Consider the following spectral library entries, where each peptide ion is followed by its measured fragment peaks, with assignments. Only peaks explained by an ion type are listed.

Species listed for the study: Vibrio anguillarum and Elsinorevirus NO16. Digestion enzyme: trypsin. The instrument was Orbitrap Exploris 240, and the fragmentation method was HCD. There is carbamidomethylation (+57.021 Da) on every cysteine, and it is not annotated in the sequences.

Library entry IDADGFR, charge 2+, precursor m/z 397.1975
mz=120.081 | y=293 | id=imm(F)
mz=158.092 | y=176 | id=y1-NH3
mz=175.119 | y=509 | id=y1
mz=187.071 | y=151 | id=int(DA)
mz=201.124 | y=310 | id=a2
mz=229.118 | y=264 | id=b2
mz=379.208 | y=999 | id=y3
mz=494.233 | y=148 | id=y4
mz=565.276 | y=618 | id=y5
mz=680.299 | y=884 | id=y6
Assignment confidence: 0.90

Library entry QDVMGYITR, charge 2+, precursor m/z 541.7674
mz=101.071 | y=154 | id=a1
mz=104.053 | y=273 | id=imm(M)
mz=112.087 | y=22 | id=imm(R-NH3)
mz=136.076 | y=130 | id=imm(Y)
mz=157.109 | y=14 | id=y1-H2O
mz=158.092 | y=54 | id=y1-NH3
mz=175.119 | y=273 | id=y1
mz=187.143 | y=20 | id=int(IT-CO)
mz=189.069 | y=25 | id=int(MG)
mz=193.098 | y=35 | id=int(GY-CO)
mz=203.122 | y=38 | id=int(VM-CO)
mz=215.138 | y=59 | id=int(IT)
mz=216.098 | y=90 | id=a2
mz=221.092 | y=51 | id=int(GY)
mz=226.082 | y=399 | id=b2-H2O
mz=227.065 | y=134 | id=b2-NH3
mz=231.116 | y=24 | id=int(VM)
mz=244.092 | y=305 | id=b2
mz=259.140 | y=163 | id=y2-NH3
mz=276.166 | y=126 | id=y2
mz=288.139 | y=23 | id=int(VMG)
mz=315.166 | y=13 | id=a3
mz=325.150 | y=148 | id=b3-H2O
mz=326.134 | y=131 | id=b3-NH3
mz=334.176 | y=23 | id=int(GYI)
mz=343.161 | y=124 | id=b3
mz=352.132 | y=103 | id=int(MGY)
mz=372.224 | y=56 | id=y3-NH3
mz=389.250 | y=151 | id=y3
mz=403.164 | y=13 | id=int(DVMG)
mz=435.224 | y=25 | id=int(GYIT)
mz=456.190 | y=13 | id=b4-H2O
mz=457.176 | y=23 | id=b4-NH3
mz=465.216 | y=18 | id=int(MGYI)
mz=513.213 | y=34 | id=b5-H2O
mz=514.197 | y=29 | id=b5-NH3
mz=532.763 | y=232 | id=p-H2O(2+)
mz=535.287 | y=14 | id=y4-NH3
mz=552.314 | y=151 | id=y4
mz=592.309 | y=28 | id=y5-NH3
mz=609.335 | y=999 | id=y5
mz=676.279 | y=41 | id=b6-H2O
mz=723.350 | y=33 | id=y6-NH3
mz=740.376 | y=753 | id=y6
mz=822.413 | y=11 | id=y7-NH3
mz=839.444 | y=412 | id=y7
mz=954.472 | y=176 | id=y8
Assignment confidence: 0.99